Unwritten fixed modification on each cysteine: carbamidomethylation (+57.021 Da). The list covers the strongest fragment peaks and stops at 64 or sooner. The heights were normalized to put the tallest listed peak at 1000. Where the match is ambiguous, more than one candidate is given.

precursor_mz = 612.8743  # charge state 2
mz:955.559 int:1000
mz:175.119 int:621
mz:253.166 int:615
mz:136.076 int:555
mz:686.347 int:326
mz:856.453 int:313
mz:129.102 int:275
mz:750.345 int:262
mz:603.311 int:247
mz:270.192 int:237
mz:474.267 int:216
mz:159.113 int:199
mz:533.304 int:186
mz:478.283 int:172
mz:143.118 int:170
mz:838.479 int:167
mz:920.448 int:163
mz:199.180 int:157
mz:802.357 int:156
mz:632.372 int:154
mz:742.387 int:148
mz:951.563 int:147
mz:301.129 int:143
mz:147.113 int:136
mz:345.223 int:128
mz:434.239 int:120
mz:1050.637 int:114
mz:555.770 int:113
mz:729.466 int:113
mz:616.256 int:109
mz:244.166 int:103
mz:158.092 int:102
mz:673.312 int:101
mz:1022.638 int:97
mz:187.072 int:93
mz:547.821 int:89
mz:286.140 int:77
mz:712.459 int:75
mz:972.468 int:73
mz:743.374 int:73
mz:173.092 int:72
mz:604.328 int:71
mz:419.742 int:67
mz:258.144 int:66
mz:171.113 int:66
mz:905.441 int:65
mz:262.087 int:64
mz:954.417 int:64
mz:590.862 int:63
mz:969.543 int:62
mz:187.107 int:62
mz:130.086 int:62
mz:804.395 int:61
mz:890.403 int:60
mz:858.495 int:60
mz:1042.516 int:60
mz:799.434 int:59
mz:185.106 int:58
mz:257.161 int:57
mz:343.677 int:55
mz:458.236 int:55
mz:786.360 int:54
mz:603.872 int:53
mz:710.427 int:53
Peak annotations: 175.12: y1 +R; 729.47: y6; 858.50: y7 +E; 955.56: y8 +P; 478.28: y8^2; 270.19: b2 +LR; 710.43: b6; 838.48: b7 +Q; 419.74: b7^2; 951.56: b8 +L; 1050.64: b9 +V; 158.09: y1-17; 257.16: y2-17; 547.82: y9-17^2; 253.17: b2-17; 1022.64: a9; 603.87: p-18^2
Matches:
1. LRPETIQLVR (prob. 99%)
Backbone bonds with an ion: 7 of 9; Neutral mass: 1223.734 Da

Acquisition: Proteins were cut into peptides with trypsin. The spectra come from Orbitrap Exploris 480, and fragmentation was by HCD.